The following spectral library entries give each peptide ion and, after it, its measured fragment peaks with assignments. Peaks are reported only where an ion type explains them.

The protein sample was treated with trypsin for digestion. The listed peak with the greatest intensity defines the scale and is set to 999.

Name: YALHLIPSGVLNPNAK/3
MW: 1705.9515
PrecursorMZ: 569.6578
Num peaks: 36
110.071 284 H immonium
129.102 494 y1-H2O
130.086 187 y1-NH3
136.076 399 Y immonium
147.112 277 y1
157.097 84 int(GV)
167.082 89 int(PS-H2O)
185.092 54 int(PS)
201.123 144 y2-NH3
207.112 98 a2
212.102 222 int(NP)
218.150 55 y2
228.134 180 int(LN)
242.113 51 int(PSG)
251.150 136 int(LH)
283.139 178 int(PNA)
322.187 90 int(ALH)
332.194 81 y3
341.182 86 int(PSGV)
364.233 121 int(LHL)
412.218 128 y4-NH3
429.245 999 y4
457.254 114 a4
485.250 296 b4
498.777 52 y10²⁺
526.263 120 y5-NH3
543.288 513 y5
598.333 741 b5
656.371 499 y6
683.422 127 a6
711.417 750 b6
755.436 50 y7
812.458 184 y8
899.491 175 y9
952.519 190 b9
1051.593 52 b10
Conf.: firm, 99%